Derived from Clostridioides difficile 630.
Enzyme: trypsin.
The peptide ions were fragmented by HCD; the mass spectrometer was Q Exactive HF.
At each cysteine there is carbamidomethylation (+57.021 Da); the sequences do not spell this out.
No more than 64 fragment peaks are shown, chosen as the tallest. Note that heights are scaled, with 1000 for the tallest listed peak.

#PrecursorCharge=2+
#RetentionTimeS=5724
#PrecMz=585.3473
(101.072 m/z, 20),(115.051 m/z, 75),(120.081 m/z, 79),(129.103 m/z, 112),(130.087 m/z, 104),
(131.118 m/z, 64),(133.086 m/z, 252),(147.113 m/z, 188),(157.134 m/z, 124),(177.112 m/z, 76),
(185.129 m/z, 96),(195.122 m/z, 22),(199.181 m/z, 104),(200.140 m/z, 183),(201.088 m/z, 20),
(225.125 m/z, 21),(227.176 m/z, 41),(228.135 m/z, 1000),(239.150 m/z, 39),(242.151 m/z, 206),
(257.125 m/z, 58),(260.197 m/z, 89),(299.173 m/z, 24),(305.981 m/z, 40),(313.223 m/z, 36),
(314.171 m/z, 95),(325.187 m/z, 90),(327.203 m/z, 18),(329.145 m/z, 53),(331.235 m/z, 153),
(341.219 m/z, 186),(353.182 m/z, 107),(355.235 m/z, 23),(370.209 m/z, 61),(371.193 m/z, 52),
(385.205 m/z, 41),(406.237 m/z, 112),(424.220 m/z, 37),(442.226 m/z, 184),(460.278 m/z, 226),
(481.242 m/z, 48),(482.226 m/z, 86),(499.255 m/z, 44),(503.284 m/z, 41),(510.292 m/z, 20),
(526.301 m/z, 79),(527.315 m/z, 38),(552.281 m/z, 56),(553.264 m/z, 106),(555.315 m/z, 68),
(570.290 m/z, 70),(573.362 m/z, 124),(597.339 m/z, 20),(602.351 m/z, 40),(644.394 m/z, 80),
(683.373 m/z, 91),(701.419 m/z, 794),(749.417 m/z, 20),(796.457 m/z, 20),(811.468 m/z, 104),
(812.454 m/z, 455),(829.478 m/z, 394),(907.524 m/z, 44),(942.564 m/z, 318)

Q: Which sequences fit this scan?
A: (carb)-AIIQGAIEAIK [fairly confident]

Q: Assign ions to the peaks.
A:
ion	m/z
Imm-Q	101.072
b1	115.051
y1-18	129.103
y1-17	130.087
y1	147.113
int(AI-28)	157.134
int(AI)	185.129
int(II-28)	199.181
a2	200.140
int(EA)	201.088
int(II)	227.176
b2	228.135
int(IQ)	242.151
int(QGA)	257.125
y2	260.197
int(IQG)	299.173
a3	313.223
int(AIE)	314.171
y3	331.235
b3	341.219
int(IIQ)	355.235
int(IQGA)	370.209
int(GAIE)	371.193
y8-18^2	406.237
y4	460.278
b5	526.301
y5	573.362
b6	597.339
y6	644.394
y7	701.419
y8-18	811.468
y8-17	812.454
y8	829.478
y9	942.564

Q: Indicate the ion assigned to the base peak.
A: Peak m/z 228.135 -> b2: the first 2 residues (AI), charge 1+.

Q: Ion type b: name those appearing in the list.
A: b1, b2, b3, b5 and b6.

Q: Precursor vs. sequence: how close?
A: The calculated value is m/z 585.3481, and the resulting error is -1.3 ppm.